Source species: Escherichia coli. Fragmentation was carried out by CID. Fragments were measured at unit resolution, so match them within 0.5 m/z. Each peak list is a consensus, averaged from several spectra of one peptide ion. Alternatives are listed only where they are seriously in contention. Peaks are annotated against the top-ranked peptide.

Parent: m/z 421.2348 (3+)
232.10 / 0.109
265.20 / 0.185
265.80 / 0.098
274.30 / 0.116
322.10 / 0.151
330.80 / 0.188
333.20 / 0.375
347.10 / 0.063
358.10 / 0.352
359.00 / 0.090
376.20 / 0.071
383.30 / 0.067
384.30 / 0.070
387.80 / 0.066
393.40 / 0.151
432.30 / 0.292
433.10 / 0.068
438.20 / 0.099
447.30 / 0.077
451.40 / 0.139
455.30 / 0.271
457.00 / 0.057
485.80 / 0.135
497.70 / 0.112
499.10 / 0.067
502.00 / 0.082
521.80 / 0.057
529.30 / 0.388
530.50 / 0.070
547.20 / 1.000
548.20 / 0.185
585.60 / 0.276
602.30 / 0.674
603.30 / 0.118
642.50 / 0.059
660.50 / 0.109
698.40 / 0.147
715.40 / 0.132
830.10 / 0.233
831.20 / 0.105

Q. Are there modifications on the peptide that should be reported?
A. No modifications to list.

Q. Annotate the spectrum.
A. 232.10: y2+ +GR, 333.20: y3+ +T, 432.30: y4+ +V, 547.20: y5+ +D, 274.30: y5++, 660.50: y6+ +L, 330.80: y6++, 384.30: b4+, 455.30: b5+ +A, 602.30: b6+ +F, 715.40: b7+ +L, 358.10: b7++, 529.30: y5-H2O+, 438.20: b5-NH3+, 433.10: y4+ M+1, 548.20: y5+ M+1, 603.30: b6+ M+1

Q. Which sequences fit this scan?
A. VGNLAFLDVTGR
Match probability: 99%
Other contenders: none found

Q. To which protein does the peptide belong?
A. DNA-binding transcriptional dual regulator CRP (crp, P0ACJ8), residues 132 to 143.

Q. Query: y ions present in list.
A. y2, y3, y4, y5 and y6.